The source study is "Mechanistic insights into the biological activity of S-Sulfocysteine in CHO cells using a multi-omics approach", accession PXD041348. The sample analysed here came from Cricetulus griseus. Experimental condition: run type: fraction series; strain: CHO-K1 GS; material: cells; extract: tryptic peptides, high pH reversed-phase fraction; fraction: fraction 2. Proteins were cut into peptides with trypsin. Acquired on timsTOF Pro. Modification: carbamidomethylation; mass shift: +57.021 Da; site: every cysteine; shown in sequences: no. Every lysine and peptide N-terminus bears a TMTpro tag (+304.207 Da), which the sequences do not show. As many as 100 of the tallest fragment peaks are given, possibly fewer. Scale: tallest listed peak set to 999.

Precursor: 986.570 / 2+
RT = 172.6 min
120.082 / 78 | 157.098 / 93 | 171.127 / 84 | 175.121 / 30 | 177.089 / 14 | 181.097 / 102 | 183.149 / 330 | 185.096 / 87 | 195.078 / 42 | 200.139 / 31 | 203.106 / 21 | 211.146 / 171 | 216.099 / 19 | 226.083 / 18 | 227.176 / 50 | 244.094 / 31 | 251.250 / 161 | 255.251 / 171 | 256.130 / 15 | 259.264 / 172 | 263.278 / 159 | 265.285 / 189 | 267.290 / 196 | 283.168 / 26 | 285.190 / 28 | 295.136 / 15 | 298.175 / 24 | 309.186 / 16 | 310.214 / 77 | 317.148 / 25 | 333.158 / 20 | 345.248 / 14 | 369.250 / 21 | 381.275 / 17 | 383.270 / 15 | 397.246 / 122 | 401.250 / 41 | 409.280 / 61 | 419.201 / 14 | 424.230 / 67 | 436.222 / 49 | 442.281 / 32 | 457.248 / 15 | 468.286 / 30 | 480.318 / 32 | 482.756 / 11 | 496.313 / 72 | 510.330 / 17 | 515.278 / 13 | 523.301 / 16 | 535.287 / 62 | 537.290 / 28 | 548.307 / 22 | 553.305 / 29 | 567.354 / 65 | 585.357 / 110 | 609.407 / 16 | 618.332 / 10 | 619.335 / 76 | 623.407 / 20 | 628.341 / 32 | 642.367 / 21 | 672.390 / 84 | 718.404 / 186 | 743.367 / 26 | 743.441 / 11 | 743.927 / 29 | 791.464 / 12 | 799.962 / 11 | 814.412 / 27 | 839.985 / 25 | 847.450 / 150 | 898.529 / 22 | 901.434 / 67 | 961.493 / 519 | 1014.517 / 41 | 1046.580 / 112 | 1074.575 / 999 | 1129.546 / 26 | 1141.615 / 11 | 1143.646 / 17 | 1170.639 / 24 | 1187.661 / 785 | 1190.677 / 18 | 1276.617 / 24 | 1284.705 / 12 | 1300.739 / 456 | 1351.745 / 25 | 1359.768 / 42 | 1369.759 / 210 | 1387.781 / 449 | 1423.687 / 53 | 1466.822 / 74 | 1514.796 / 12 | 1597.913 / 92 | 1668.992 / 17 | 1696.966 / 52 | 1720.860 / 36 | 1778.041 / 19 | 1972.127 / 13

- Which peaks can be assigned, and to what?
  y2 +AS 177.09; y6 585.36; y7 +S 672.39; b2 +DQ 548.31; b3 +A 619.34; b4 +V 718.40; b5 +E 847.45; b6 +N 961.49; b7 +I 1074.58; b8 +L 1187.66; b9 +L 1300.74; b10 +S 1387.78; b12 +PL 1597.91; b13 +V 1696.97; y6-H2O 567.35; b8-NH3 1170.64; b10-H2O 1369.76; b11-H2O 1466.82; b14-H2O 1778.04; a7 1046.58; a13 1668.99; p 1972.13; PL-CO internal 183.15; PL internal 211.15; EN-CO internal 216.10; EN-H2O internal 226.08; IL internal 227.18; EN internal 244.09; LSP internal 298.18; PLV internal 310.21; SPLV internal 397.25; PLVV internal 409.28; PLVVA internal 480.32

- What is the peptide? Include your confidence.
  DQAVENILLSPLVVAS
Reliability: 99%

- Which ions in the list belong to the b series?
  b2, b3, b4, b5, b6, b7, b8, b9, b10, b12 and b13.